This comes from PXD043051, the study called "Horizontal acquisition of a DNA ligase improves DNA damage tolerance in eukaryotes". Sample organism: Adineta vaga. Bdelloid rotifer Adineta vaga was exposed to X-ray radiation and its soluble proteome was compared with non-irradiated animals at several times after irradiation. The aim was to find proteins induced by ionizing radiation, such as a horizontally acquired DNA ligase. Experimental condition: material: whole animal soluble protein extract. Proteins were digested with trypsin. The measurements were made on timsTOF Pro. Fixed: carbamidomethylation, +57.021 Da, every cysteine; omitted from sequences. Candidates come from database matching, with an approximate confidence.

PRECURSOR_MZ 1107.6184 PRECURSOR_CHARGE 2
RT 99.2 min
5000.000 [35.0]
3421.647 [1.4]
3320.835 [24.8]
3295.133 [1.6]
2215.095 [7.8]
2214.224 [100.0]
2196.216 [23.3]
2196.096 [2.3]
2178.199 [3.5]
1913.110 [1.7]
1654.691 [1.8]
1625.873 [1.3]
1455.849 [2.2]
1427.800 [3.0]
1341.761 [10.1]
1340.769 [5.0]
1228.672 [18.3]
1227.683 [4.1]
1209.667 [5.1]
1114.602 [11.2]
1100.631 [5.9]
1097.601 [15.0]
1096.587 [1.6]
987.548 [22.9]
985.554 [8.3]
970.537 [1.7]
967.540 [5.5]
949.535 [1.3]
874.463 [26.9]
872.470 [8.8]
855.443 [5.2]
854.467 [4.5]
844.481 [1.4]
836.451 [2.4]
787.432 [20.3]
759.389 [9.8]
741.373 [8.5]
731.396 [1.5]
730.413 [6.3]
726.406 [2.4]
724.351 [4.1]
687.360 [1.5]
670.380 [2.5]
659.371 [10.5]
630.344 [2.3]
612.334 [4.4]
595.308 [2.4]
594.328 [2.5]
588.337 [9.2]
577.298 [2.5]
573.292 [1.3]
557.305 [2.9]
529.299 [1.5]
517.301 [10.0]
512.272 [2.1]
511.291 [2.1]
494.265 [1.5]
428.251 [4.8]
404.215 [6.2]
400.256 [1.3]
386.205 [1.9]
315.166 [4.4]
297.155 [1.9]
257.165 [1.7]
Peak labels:
m/z 404.22: y3
m/z 517.30: y4
m/z 588.34: y5
m/z 659.37: y6
m/z 730.41: y7
m/z 787.43: y8
m/z 874.46: y9
m/z 987.55: y10
m/z 1100.63: y11
m/z 1455.85: y14
m/z 315.17: b3
m/z 428.25: b4
m/z 529.30: b5
m/z 630.34: b6
m/z 759.39: b7
m/z 872.47: b8
m/z 985.55: b9
m/z 1114.60: b10
m/z 1227.68: b11
m/z 1340.77: b12
m/z 1427.80: b13
m/z 386.21: y3-H2O
m/z 297.16: b3-H2O
m/z 511.29: b5-H2O
m/z 512.27: b5-NH3
m/z 612.33: b6-H2O
m/z 741.37: b7-H2O
m/z 854.47: b8-H2O
m/z 855.44: b8-NH3
m/z 967.54: b9-H2O
m/z 1096.59: b10-H2O
m/z 1209.67: b11-H2O
m/z 400.26: a4
m/z 731.40: a7
m/z 844.48: a8
m/z 2214.22: parent
Sequence: QSVITTELIEIISGAAALEQK [confident, 99%]
Modifications: none
Precursor error: +3.1 ppm
Share of listed intensity explained: 65%
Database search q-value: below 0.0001
Stretches of unproven order: Q1-V3, E19-K21